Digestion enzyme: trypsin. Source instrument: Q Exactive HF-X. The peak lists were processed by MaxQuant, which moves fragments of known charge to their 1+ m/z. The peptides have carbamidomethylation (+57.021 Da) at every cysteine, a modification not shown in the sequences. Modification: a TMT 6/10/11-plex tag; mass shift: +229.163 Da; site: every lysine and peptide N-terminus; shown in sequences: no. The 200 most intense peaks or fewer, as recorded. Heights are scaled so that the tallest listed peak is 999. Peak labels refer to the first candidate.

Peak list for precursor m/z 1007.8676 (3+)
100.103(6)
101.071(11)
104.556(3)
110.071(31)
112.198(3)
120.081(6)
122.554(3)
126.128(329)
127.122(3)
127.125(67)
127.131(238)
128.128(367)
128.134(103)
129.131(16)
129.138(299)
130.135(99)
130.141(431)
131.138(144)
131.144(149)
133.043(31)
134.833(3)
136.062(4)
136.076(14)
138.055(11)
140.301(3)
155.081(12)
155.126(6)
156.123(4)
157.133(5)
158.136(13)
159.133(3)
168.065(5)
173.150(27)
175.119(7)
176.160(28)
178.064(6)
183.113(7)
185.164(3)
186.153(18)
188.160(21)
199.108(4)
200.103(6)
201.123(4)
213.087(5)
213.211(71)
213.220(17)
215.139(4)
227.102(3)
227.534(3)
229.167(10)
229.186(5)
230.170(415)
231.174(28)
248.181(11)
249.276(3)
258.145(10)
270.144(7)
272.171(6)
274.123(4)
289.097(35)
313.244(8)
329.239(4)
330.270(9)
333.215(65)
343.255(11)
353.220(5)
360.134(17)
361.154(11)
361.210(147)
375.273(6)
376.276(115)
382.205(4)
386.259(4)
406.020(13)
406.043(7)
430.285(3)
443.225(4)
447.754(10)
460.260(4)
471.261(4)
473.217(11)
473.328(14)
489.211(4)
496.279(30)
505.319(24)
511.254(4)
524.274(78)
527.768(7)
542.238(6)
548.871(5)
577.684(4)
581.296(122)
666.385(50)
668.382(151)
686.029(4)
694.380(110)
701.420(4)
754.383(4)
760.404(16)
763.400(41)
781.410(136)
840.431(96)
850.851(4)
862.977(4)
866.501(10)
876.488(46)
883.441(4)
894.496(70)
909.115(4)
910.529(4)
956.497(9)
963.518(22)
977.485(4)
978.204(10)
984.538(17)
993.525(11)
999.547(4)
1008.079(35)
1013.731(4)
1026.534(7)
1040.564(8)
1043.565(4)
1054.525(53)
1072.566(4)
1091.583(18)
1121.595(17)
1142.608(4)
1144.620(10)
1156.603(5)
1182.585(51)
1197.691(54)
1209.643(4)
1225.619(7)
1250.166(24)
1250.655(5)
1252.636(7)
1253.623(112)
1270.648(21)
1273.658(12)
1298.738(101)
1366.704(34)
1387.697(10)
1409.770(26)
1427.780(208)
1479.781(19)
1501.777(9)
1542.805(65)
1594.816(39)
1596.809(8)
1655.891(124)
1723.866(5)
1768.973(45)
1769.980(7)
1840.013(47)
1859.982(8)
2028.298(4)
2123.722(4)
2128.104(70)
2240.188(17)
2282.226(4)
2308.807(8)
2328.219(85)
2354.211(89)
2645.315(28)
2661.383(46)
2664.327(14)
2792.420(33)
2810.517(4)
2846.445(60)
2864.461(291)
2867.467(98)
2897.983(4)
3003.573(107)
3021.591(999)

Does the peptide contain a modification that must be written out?
No reportable modification.

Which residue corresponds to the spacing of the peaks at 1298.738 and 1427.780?
It works out to 129.042, which fits glutamate (E) (residue mass 129.043).

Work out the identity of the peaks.
376.276 y1, 505.319 y2, 668.382 y3, 840.431 y5, 1197.691 y6, 1298.738 y7, 1427.780 y8, 1542.805 y9, 1655.891 y10, 1768.973 y11, 1840.013 y12, 984.538 y13^2, 2128.104 y14, 2328.219 y16, 2661.383 y19, 361.210 b1, 524.274 b2, 581.296 b3, 694.380 b4, 781.410 b5, 894.496 b6, 1054.525 b7, 1182.585 b8, 1253.623 b9, 1366.704 b10, 1479.781 b11, 1594.816 b12, 1723.866 b13, 1091.583 b15^2, 2354.211 b17, 1409.770 y8-H2O, 763.400 b5-H2O, 876.488 b6-H2O, 333.215 a1, 496.279 a2, 666.385 a4, 866.501 a6, 1026.534 a7, 1225.619 a9, 3021.591 precursor, 183.113 internal IS-H2O, 200.103 internal QA, 201.123 internal IS, 258.145 internal GIS, 274.123 internal LC, 289.097 internal CQ, 360.134 internal CQA, 361.154 internal SLC, 473.217 internal LCQA, 489.211 internal SLCQ, 101.071 immonium Q, 133.043 immonium C(cam), 136.076 immonium Y, 230.170 intact tag, 126.128 tag reporter, 127.122 tag reporter, 127.125 tag reporter, 127.131 tag reporter, 128.128 tag reporter, 128.134 tag reporter, 129.131 tag reporter, 129.138 tag reporter, 130.135 tag reporter, 130.141 tag reporter, 131.138 tag reporter, 131.144 tag reporter, 231.174 intact tag+i, 1769.980 y11+i

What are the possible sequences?
MYGISLCQAILDETKGDYEK (prob. 99%)

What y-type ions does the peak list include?
y1, y2, y3, y5, y6, y7, y8, y9, y10, y11, y12, y13, y14, y16 and y19.

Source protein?
Annexin A1 (ANXA1, P04083), residues 318 to 337.